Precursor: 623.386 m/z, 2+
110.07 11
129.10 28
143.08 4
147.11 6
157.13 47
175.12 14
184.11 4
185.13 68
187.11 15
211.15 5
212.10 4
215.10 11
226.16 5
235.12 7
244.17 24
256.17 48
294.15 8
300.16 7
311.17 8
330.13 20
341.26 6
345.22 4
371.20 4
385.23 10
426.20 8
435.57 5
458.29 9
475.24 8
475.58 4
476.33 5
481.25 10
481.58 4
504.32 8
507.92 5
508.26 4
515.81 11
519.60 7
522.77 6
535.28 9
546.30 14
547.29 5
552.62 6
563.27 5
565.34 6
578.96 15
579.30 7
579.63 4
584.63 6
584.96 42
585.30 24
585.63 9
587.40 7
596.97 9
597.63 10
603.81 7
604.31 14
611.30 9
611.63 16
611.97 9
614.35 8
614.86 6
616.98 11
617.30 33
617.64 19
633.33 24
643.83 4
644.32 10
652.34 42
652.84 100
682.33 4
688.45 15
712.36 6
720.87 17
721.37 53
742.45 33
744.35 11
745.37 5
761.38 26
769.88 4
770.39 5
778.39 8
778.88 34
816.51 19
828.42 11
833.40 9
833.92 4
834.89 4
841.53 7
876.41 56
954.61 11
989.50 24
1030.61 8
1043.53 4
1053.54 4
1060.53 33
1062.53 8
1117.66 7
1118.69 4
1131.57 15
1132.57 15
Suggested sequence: KYLVPLAKGEK
Probability correct: 90%
PTMs: none; Calculated monoisotopic mass: 1244.7493 Da; Bond coverage: 5 of 10; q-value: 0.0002; Protein match: Acyl-CoA dehydrogenase (DEACI_1119, A0A8S0XAY4); Location: 109-119; Organism: Acididesulfobacillus acetoxydans
What each peak is:
129.10  y1-H2O
147.11  y1
476.33  a4
504.32  b4
742.45  y7
841.53  y8
954.61  y9
1117.66  y10

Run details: Material from Acididesulfobacillus acetoxydans was analysed. Conditions of this sample: strain: DSM 29876; material: cells; medium: anoxic basal medium with glycerol and yeast extract; time: mid-exponential phase; treatment: sulfate as electron acceptor (20 mM sulfate). Cleaved with trypsin. Fragmentation by HCD; spectra measured on Orbitrap Exploris 480.